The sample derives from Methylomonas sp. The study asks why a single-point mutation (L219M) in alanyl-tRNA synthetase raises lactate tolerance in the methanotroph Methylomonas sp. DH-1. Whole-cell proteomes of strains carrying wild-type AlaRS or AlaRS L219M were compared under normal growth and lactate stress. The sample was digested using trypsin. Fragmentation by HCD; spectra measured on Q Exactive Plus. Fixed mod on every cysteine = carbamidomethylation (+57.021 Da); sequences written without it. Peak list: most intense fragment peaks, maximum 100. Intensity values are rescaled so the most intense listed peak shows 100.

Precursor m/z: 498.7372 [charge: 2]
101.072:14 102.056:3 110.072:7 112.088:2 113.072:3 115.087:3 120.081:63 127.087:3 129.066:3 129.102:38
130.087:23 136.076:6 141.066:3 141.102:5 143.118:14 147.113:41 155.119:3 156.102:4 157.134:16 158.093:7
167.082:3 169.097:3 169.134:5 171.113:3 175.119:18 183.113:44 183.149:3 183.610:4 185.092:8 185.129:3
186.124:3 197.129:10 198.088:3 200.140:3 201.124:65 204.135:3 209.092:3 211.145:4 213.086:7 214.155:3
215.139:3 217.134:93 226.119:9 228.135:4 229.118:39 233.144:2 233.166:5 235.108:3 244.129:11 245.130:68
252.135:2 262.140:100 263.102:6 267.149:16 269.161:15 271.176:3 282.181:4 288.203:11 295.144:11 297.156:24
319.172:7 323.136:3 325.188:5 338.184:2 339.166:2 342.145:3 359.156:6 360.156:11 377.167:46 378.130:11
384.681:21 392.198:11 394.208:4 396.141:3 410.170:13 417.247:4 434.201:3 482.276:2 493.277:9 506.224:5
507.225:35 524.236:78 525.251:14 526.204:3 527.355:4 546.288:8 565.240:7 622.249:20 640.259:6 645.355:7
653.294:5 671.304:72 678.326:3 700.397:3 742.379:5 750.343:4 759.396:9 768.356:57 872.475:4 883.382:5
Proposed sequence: IDPFFDDK (very high, 99%)
Mass error: -0.2 ppm | Share of listed intensity explained: 70% | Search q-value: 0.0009 | Residues whose order the peaks leave open: none
Ions assigned: 262.140 (y2); 217.134 (int PF-28); 524.236 (y4); 671.304 (y5); 245.130 (int PF); 201.124 (a2); 120.081 (imm(F)); 768.356 (y6); 377.167 (y3); 147.113 (y1); 229.118 (b2); 129.102 (y1-18); 507.225 (int DPFF); 130.087 (y1-17); 384.681 (y6^2); 622.249 (int PFFDD); 267.149 (int FF-28); 410.170 (int FFD); 378.130 (int FDD); 295.144 (int FF); 360.156 (int DPF); 244.129 (y2-18); 392.198 (int PFF); 185.092 (int DP-28); 213.086 (int DP); 263.102 (int FD); 359.156 (y3-18); 506.224 (y4-18); 653.294 (y5-18); 883.382 (y7); 750.343 (y6-18); 235.108 (int FD-28)